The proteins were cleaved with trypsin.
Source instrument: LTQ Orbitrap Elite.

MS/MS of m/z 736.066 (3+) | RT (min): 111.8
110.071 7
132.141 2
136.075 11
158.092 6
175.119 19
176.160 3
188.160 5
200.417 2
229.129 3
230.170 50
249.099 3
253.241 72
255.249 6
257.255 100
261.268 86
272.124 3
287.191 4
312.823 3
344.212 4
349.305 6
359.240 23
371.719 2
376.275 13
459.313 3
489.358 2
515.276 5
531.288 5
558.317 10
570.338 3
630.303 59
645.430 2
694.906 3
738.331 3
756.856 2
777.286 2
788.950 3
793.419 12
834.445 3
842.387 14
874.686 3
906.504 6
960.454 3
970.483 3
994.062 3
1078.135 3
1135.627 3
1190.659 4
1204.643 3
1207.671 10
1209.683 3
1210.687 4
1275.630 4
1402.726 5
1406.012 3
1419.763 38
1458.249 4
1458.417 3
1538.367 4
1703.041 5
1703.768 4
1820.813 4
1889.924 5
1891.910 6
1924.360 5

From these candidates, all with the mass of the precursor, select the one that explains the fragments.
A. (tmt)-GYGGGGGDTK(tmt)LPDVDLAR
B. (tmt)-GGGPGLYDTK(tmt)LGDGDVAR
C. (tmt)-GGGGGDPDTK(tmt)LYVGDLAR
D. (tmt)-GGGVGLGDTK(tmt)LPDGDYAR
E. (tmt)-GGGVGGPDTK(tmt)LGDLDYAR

Option C. The counts of b and y ions that match are 3 for A, 3 for B, 11 for C, 3 for D and 3 for E.

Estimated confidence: high, 99%
Annotation: 136.075 = Imm-Y, 158.092 = y(1)-NH3, 175.119 = y(1), 229.129 = y(2)-NH3, 230.170 = tag ion, 272.124 = int VGD, 287.191 = b(1), 344.212 = b(2), 359.240 = y(3), 515.276 = b(5), 531.288 = y(5), 630.303 = b(6), 788.950 = y(12)++, 793.419 = y(7), 842.387 = b(8), 906.504 = y(8)